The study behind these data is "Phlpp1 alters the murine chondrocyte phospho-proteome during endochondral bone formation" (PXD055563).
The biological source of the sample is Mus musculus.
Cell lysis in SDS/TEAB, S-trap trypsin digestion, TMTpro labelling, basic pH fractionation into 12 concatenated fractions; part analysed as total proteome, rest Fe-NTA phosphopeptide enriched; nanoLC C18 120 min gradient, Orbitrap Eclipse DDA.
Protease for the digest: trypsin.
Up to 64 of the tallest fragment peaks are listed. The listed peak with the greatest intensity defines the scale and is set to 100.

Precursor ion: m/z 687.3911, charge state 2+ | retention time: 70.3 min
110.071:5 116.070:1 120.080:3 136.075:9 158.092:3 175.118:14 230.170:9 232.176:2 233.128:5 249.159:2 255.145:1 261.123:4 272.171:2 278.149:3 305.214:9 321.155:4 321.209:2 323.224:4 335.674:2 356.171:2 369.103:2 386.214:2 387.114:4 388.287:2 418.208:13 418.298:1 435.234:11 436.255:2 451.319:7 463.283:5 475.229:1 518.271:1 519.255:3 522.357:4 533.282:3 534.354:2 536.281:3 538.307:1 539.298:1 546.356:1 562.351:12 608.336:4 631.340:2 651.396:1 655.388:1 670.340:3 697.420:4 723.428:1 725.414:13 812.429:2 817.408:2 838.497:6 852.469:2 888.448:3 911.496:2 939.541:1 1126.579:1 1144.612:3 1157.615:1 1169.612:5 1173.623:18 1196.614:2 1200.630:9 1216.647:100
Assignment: [TMTpro]-GTVYLTPYR (confident, 99%)
Calculated mass: 1372.7675 Da; Precursor error: +0.1 ppm; Bonds covered: 6 of 8; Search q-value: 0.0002; From protein: WW domain-binding protein 2 (Wbp2, P97765); Location: 48-56; Organism: Mus musculus; Precursor neutral mass: 1372.768 Da; Order taken from the database: G1-T2, P7-Y8
Fragment ions: 136.075 [Y immonium], 158.092 [y(1)-NH3], 175.118 [y(1)], 305.214 [cleaved tag], 321.155 [y(2)-NH3], 418.208 [y(3)-NH3], 435.234 [y(3)], 463.283 [b(2)], 518.271 [y(4)-H2O], 519.255 [y(4)-NH3], 534.354 [a(3)], 536.281 [y(4)], 562.351 [b(3)], 697.420 [a(4)], 725.414 [b(4)], 812.429 [y(6)], 838.497 [b(5)], 911.496 [y(7)], 939.541 [b(6)]